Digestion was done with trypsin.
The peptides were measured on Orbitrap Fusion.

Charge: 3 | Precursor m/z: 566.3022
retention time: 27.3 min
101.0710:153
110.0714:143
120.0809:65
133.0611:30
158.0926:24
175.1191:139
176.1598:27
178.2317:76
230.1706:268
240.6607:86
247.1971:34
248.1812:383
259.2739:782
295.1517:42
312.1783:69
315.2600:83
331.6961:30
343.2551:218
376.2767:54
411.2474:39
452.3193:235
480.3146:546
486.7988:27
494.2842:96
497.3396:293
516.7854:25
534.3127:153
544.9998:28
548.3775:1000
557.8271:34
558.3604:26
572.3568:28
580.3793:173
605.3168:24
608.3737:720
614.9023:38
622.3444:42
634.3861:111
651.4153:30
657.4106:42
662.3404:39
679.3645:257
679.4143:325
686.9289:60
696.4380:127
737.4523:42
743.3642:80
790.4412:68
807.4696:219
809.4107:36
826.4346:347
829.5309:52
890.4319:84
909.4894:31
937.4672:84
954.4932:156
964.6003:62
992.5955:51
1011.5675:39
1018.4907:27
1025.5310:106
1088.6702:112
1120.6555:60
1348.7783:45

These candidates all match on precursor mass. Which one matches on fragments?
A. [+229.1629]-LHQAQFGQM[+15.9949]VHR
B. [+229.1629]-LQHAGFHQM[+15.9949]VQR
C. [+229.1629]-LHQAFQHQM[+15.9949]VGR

Result: A, [+229.1629]-LHQAQFGQM[+15.9949]VHR.

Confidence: 99%
Assignments: Q immonium = 101.0710 | H immonium = 110.0714 | F immonium = 120.0809 | y1-NH3 = 158.0926 | y1 = 175.1191 | tag ion = 230.1706 | b2^2 = 240.6607 | y2-NH3 = 295.1517 | y2 = 312.1783 | a1 = 315.2600 | b4-NH3^2 = 331.6961 | b1 = 343.2551 | y3 = 411.2474 | a2 = 452.3193 | b2 = 480.3146 | y4-CH4SO = 494.2842 | a3 = 580.3793 | b3 = 608.3737 | y5-CH4SO = 622.3444 | a4 = 651.4153 | y6-CH4SO = 679.3645 | b4 = 679.4143 | y6 = 743.3642 | b5-NH3 = 790.4412 | b5 = 807.4696 | y7-CH4SO = 826.4346 | y7 = 890.4319 | y8-CH4SO = 954.4932 | b7 = 1011.5675 | y8 = 1018.4907 | y9-CH4SO = 1025.5310